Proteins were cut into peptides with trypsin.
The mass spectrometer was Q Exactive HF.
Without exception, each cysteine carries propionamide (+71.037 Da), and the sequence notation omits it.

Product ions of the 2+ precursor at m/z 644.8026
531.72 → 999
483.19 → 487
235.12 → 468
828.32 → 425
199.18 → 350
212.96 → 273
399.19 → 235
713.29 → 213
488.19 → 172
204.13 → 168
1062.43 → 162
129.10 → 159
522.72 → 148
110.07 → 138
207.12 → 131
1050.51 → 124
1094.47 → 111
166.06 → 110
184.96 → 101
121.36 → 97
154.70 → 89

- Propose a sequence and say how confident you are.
  LIPHN[Deamidated]GYCDGK - 98%

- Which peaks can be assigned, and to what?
  y(2) at 204.13; y(6) at 713.29; y(7) at 828.32; y(8)++ at 483.19; y(9) at 1062.43; y(9)++ at 531.72; y(1)-H2O at 129.10; a(2) at 199.18; internal PH-CO at 207.12; internal PH at 235.12; immonium H at 110.07

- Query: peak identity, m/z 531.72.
  m/z 531.72 is y(9)++: the last 9 residues (PHNGYCDGK), charge 2+.

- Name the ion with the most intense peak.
  That's y(9)++ at m/z 531.72, in other words the last 9 residues (PHNGYCDGK), charge 2+.

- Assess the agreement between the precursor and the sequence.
  Compared with the calculated m/z (644.8032), the error amounts to -0.9 ppm.